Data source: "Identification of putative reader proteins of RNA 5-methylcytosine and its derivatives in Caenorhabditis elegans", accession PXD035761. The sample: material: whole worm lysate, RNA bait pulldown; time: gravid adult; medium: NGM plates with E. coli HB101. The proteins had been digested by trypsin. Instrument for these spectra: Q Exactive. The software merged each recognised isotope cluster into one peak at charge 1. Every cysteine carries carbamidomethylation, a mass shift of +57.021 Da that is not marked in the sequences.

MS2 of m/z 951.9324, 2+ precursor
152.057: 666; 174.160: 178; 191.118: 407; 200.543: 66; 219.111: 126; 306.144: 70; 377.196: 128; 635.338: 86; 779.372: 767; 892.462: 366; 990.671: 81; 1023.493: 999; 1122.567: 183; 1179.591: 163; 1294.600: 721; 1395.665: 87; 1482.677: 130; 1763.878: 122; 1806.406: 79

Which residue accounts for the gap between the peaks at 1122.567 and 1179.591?
The two peaks differ by 57.024; this matches glycine (G), residue mass 57.021.

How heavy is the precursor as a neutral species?
Neutral mass = 2 × (m/z − 1.00728) = 1901.850 Da.

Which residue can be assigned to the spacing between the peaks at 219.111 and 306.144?
The match is serine (S): gap 87.033, residue mass 87.032.

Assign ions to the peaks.
191.12 a2, 219.11 b2, 306.14 b3, 377.20 y3, 779.37 y7, 892.46 y8, 1023.49 y9, 1122.57 y10, 1179.59 y11, 1294.60 y12, 1395.67 y13, 1482.68 y14

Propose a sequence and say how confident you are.
AFSDSTN(+0.98)GVMISTDVMAR 0.99

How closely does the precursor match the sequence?
The calculated m/z is 951.9322, so the error is +0.2 ppm.